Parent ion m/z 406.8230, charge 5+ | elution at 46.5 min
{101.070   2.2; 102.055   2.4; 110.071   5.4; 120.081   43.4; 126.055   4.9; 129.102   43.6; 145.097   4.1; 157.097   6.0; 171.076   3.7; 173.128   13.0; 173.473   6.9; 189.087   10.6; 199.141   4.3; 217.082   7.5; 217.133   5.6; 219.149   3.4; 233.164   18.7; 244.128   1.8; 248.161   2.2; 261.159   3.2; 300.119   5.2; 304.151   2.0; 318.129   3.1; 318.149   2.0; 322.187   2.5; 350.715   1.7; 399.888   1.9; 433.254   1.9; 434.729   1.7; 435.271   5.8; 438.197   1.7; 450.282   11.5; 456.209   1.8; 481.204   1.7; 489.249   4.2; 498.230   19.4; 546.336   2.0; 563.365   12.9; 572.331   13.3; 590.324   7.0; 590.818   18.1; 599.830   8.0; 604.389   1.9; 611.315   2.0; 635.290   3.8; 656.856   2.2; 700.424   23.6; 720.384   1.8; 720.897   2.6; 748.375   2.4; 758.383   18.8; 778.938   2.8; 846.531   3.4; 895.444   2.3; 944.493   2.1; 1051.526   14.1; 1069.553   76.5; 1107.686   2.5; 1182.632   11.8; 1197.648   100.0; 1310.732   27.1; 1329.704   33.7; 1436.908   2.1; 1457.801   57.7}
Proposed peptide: GVSETVFLPREDHLFRK 99%
Calculated monoisotopic mass: 2029.0745 Da; Intensity explained: 64%; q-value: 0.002; Protein: HLA class II histocompatibility antigen, DR alpha chain (HLA-DRA, P01903); Position in protein: 156-172; Organism: Homo sapiens; Observed mass: 2029.079 Da
Identified fragments:
102.06  Imm-E
110.07  Imm-H
120.08  Imm-F
129.10  a2
157.10  b2
189.09  internal SE-CO
217.08  internal SE
217.13  y3-NH3++
233.16  internal FL-CO
244.13  b3
261.16  internal FL
300.12  internal SET-H2O
318.13  internal SET
350.72  y5++
399.89  y9+++
433.25  y3-NH3
450.28  y3
456.21  b5-H2O
498.23  internal PRED
546.34  y4-NH3
563.37  y4
590.32  y9-H2O++
590.82  y9-NH3++
635.29  internal PREDH
700.42  y5
720.90  y11-NH3++
748.38  internal PREDHL
778.94  y12++
944.49  y7
1197.65  y9
1310.73  y10
1457.80  y11

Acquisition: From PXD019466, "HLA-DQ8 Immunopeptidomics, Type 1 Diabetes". The sample analysed here came from Homo sapiens. Sample details: material: B lymphoblastoid cells (EBV-transformed), HLA-DQ8 immunopurified peptides; extract: anti-HLA-DQ immunoaffinity, acid elution. Measurement was carried out with no protease digestion. The instrument in this experiment was Orbitrap Fusion.